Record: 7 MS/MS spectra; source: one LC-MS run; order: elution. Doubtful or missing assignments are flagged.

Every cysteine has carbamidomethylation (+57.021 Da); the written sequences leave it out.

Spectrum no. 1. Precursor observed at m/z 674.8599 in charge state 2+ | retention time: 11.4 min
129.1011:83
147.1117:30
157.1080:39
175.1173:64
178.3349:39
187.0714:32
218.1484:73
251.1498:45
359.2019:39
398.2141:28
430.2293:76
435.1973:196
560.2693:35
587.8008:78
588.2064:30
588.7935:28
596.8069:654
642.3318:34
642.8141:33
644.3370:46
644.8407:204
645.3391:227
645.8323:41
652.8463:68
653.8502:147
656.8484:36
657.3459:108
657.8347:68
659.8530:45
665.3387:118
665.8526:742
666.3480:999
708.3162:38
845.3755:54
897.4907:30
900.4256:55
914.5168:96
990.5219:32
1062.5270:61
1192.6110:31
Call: RYDQAVTRPSR (confidence 70%); else something unlisted (confidence 30%)
Observed mass: 1347.705 Da
Ion assignments:
129.1011:83 = n/a
147.1117:30 = n/a
157.1080:39 = y1-H2O
175.1173:64 = y1
178.3349:39 = n/a
187.0714:32 = n/a
218.1484:73 = n/a
251.1498:45 = n/a
359.2019:39 = y3
398.2141:28 = n/a
430.2293:76 = n/a
435.1973:196 = b3
560.2693:35 = n/a
587.8008:78 = b10++
588.2064:30 = n/a
588.7935:28 = n/a
596.8069:654 = y10++
642.3318:34 = n/a
642.8141:33 = n/a
644.3370:46 = n/a
644.8407:204 = n/a
645.3391:227 = n/a
645.8323:41 = n/a
652.8463:68 = n/a
653.8502:147 = n/a
656.8484:36 = n/a
657.3459:108 = n/a
657.8347:68 = n/a
659.8530:45 = n/a
665.3387:118 = n/a
665.8526:742 = precursor-H2O++
666.3480:999 = precursor-NH3++
708.3162:38 = n/a
845.3755:54 = n/a
897.4907:30 = y8-NH3
900.4256:55 = n/a
914.5168:96 = y8
990.5219:32 = b8
1062.5270:61 = n/a
1192.6110:31 = y10

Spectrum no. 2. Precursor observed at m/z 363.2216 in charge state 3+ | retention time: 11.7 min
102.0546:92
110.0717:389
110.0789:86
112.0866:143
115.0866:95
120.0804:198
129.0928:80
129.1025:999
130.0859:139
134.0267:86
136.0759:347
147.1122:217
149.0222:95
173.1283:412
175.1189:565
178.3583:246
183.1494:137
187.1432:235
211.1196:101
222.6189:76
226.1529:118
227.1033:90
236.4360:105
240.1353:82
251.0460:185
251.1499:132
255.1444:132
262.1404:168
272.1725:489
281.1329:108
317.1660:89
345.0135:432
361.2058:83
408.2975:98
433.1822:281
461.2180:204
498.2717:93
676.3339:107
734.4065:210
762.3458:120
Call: KPKPIYVDK (confidence 99%)
Theoretical neutral mass: 1086.6437 Da | Bonds covered: 5 of 8 | Observed mass: 1086.643 Da
Ion assignments:
102.0546:92 = n/a
110.0717:389 = n/a
110.0789:86 = n/a
112.0866:143 = n/a
115.0866:95 = n/a
120.0804:198 = n/a
129.0928:80 = n/a
129.1025:999 = y1-H2O
130.0859:139 = y1-NH3
134.0267:86 = n/a
136.0759:347 = imm Y
147.1122:217 = y1
149.0222:95 = n/a
173.1283:412 = n/a
175.1189:565 = n/a
178.3583:246 = n/a
183.1494:137 = n/a
187.1432:235 = n/a
211.1196:101 = n/a
222.6189:76 = n/a
226.1529:118 = b2
227.1033:90 = n/a
236.4360:105 = n/a
240.1353:82 = n/a
251.0460:185 = n/a
251.1499:132 = n/a
255.1444:132 = n/a
262.1404:168 = y2
272.1725:489 = n/a
281.1329:108 = n/a
317.1660:89 = n/a
345.0135:432 = n/a
361.2058:83 = y3
408.2975:98 = n/a
433.1822:281 = n/a
461.2180:204 = n/a
498.2717:93 = n/a
676.3339:107 = n/a
734.4065:210 = y6
762.3458:120 = n/a

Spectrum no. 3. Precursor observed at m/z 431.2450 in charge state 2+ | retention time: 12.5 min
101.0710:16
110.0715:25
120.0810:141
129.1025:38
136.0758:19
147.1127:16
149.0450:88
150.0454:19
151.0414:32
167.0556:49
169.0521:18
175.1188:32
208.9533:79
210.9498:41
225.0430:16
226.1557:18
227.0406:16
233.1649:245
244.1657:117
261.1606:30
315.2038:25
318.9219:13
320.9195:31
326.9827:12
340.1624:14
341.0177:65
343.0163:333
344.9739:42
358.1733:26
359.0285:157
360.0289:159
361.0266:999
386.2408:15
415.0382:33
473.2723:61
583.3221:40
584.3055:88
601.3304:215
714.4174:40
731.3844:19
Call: FIQSAAPK (confidence 99%)
Theoretical neutral mass: 860.4756 Da | Bonds covered: 7 of 7 | Observed mass: 860.475 Da
Ion assignments:
101.0710:16 = imm Q
110.0715:25 = n/a
120.0810:141 = imm F
129.1025:38 = y1-H2O
136.0758:19 = n/a
147.1127:16 = y1
149.0450:88 = n/a
150.0454:19 = n/a
151.0414:32 = n/a
167.0556:49 = n/a
169.0521:18 = n/a
175.1188:32 = n/a
208.9533:79 = n/a
210.9498:41 = n/a
225.0430:16 = n/a
226.1557:18 = y2-H2O
227.0406:16 = n/a
233.1649:245 = a2
244.1657:117 = y2
261.1606:30 = b2
315.2038:25 = y3
318.9219:13 = n/a
320.9195:31 = n/a
326.9827:12 = n/a
340.1624:14 = n/a
341.0177:65 = n/a
343.0163:333 = n/a
344.9739:42 = n/a
358.1733:26 = internal-QSAA
359.0285:157 = n/a
360.0289:159 = n/a
361.0266:999 = n/a
386.2408:15 = y4
415.0382:33 = n/a
473.2723:61 = y5
583.3221:40 = y6-H2O
584.3055:88 = y6-NH3
601.3304:215 = y6
714.4174:40 = y7
731.3844:19 = n/a

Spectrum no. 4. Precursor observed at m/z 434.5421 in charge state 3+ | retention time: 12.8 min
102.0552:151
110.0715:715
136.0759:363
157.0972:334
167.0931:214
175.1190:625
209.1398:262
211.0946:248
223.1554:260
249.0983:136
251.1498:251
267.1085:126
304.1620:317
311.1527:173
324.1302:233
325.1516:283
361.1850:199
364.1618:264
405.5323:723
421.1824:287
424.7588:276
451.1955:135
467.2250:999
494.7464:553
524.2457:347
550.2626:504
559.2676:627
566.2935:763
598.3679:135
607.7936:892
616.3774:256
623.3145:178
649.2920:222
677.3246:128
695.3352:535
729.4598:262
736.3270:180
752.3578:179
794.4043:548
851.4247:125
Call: HLDTFPTEADR (confidence 90%)
Theoretical neutral mass: 1300.6048 Da | Bonds covered: 4 of 10 | Observed mass: 1300.604 Da
Ion assignments:
102.0552:151 = imm E
110.0715:715 = imm H
136.0759:363 = n/a
157.0972:334 = n/a
167.0931:214 = n/a
175.1190:625 = y1
209.1398:262 = n/a
211.0946:248 = n/a
223.1554:260 = a2
249.0983:136 = n/a
251.1498:251 = b2
267.1085:126 = n/a
304.1620:317 = n/a
311.1527:173 = n/a
324.1302:233 = n/a
325.1516:283 = n/a
361.1850:199 = y3
364.1618:264 = n/a
405.5323:723 = n/a
421.1824:287 = n/a
424.7588:276 = n/a
451.1955:135 = n/a
467.2250:999 = b4
494.7464:553 = n/a
524.2457:347 = n/a
550.2626:504 = n/a
559.2676:627 = n/a
566.2935:763 = n/a
598.3679:135 = n/a
607.7936:892 = n/a
616.3774:256 = n/a
623.3145:178 = n/a
649.2920:222 = n/a
677.3246:128 = n/a
695.3352:535 = n/a
729.4598:262 = n/a
736.3270:180 = n/a
752.3578:179 = n/a
794.4043:548 = n/a
851.4247:125 = n/a

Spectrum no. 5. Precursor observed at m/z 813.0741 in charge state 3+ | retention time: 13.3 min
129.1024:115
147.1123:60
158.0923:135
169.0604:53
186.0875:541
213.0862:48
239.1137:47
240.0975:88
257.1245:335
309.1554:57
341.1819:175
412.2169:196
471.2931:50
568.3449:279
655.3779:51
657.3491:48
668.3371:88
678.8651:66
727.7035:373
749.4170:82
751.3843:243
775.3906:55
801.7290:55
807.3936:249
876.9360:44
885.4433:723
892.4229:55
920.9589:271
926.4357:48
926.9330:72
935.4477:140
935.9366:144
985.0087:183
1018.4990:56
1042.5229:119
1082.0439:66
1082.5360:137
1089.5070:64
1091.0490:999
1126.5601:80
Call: NAAPDKAPGSGDRVSGSSQSPPNLK (confidence 99%)
Theoretical neutral mass: 2436.1993 Da | Bonds covered: 12 of 24 | Observed mass: 2436.200 Da
Ion assignments:
129.1024:115 = y1-H2O
147.1123:60 = y1
158.0923:135 = a2
169.0604:53 = b2-NH3
186.0875:541 = b2
213.0862:48 = internal-PD
239.1137:47 = b3-H2O
240.0975:88 = b3-NH3
257.1245:335 = b3
309.1554:57 = internal-PPN
341.1819:175 = internal-PDK
412.2169:196 = internal-APDK
471.2931:50 = y4
568.3449:279 = y5
655.3779:51 = y6
657.3491:48 = n/a
668.3371:88 = b7
678.8651:66 = y13++
727.7035:373 = y22+++
749.4170:82 = n/a
751.3843:243 = y23+++
775.3906:55 = n/a
801.7290:55 = n/a
807.3936:249 = precursor-NH3+++
876.9360:44 = y18-NH3++
885.4433:723 = y18++
892.4229:55 = b10-NH3
920.9589:271 = y19++
926.4357:48 = b20-H2O++
926.9330:72 = b20-NH3++
935.4477:140 = n/a
935.9366:144 = n/a
985.0087:183 = y20++
1018.4990:56 = n/a
1042.5229:119 = y21++
1082.0439:66 = y22-H2O++
1082.5360:137 = y22-NH3++
1089.5070:64 = b23++
1091.0490:999 = y22++
1126.5601:80 = y23++

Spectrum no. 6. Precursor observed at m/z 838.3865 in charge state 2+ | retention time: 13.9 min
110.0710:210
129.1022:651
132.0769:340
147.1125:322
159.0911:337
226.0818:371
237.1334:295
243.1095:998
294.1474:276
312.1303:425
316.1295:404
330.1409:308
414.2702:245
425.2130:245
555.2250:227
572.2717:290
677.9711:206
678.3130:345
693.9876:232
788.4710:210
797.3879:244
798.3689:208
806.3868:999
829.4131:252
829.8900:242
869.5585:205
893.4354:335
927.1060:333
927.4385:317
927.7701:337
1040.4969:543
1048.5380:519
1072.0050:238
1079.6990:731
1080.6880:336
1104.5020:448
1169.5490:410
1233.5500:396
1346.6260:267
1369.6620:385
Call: NQSLEFSTM[Oxidation]KAEM[Oxidation]K (confidence 90%)
Theoretical neutral mass: 1674.7593 Da | Bonds covered: 6 of 13 | Observed mass: 1674.758 Da
Ion assignments:
110.0710:210 = n/a
129.1022:651 = y1-H2O
132.0769:340 = n/a
147.1125:322 = y1
159.0911:337 = n/a
226.0818:371 = b2-NH3
237.1334:295 = n/a
243.1095:998 = b2
294.1474:276 = y2
312.1303:425 = b3-H2O
316.1295:404 = n/a
330.1409:308 = b3
414.2702:245 = n/a
425.2130:245 = b4-H2O
555.2250:227 = n/a
572.2717:290 = b5
677.9711:206 = n/a
678.3130:345 = n/a
693.9876:232 = n/a
788.4710:210 = n/a
797.3879:244 = n/a
798.3689:208 = n/a
806.3868:999 = precursor-CH4SO++
829.4131:252 = n/a
829.8900:242 = n/a
869.5585:205 = n/a
893.4354:335 = y8-CH4SO
927.1060:333 = n/a
927.4385:317 = n/a
927.7701:337 = n/a
1040.4969:543 = n/a
1048.5380:519 = n/a
1072.0050:238 = n/a
1079.6990:731 = n/a
1080.6880:336 = n/a
1104.5020:448 = y9
1169.5490:410 = y10-CH4SO
1233.5500:396 = y10
1346.6260:267 = y11
1369.6620:385 = y12-CH4SO

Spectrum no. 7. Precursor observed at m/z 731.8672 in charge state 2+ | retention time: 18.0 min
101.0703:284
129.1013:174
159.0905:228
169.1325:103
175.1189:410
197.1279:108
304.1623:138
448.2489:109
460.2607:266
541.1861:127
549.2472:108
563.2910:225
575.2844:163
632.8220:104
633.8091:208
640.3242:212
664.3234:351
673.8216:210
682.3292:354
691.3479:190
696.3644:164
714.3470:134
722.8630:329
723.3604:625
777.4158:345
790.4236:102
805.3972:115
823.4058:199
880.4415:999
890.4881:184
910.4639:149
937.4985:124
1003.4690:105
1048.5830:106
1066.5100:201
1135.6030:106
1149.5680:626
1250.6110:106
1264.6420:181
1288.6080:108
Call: VPSLQDTFDRER (confidence 99%)
Theoretical neutral mass: 1461.7212 Da | Bonds covered: 8 of 11 | Observed mass: 1461.720 Da
Ion assignments:
101.0703:284 = imm Q
129.1013:174 = n/a
159.0905:228 = n/a
169.1325:103 = a2
175.1189:410 = y1
197.1279:108 = b2
304.1623:138 = y2
448.2489:109 = n/a
460.2607:266 = y3
541.1861:127 = n/a
549.2472:108 = n/a
563.2910:225 = n/a
575.2844:163 = y4
632.8220:104 = n/a
633.8091:208 = y10++
640.3242:212 = b6
664.3234:351 = n/a
673.8216:210 = y11-NH3++
682.3292:354 = y11++
691.3479:190 = n/a
696.3644:164 = n/a
714.3470:134 = n/a
722.8630:329 = precursor-H2O++
723.3604:625 = precursor-NH3++
777.4158:345 = n/a
790.4236:102 = n/a
805.3972:115 = y6-H2O
823.4058:199 = y6
880.4415:999 = n/a
890.4881:184 = n/a
910.4639:149 = n/a
937.4985:124 = n/a
1003.4690:105 = b9
1048.5830:106 = n/a
1066.5100:201 = y8
1135.6030:106 = n/a
1149.5680:626 = n/a
1250.6110:106 = n/a
1264.6420:181 = n/a
1288.6080:108 = b11

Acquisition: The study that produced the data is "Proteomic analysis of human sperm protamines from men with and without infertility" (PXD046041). The sample was prepared from Homo sapiens. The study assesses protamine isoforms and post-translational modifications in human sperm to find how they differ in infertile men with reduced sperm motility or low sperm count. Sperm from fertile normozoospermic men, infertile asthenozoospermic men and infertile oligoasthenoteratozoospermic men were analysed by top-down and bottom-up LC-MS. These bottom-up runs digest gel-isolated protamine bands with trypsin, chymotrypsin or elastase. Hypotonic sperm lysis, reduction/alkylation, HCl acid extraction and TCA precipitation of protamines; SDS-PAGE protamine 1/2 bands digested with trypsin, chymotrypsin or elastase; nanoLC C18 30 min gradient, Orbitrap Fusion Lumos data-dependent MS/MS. Sample details: material: sperm; extract: acid-extracted protamines, gel bands of protamine 1 and 2. The proteins underwent trypsin digestion. Mass spectrometer used: Orbitrap Fusion Lumos.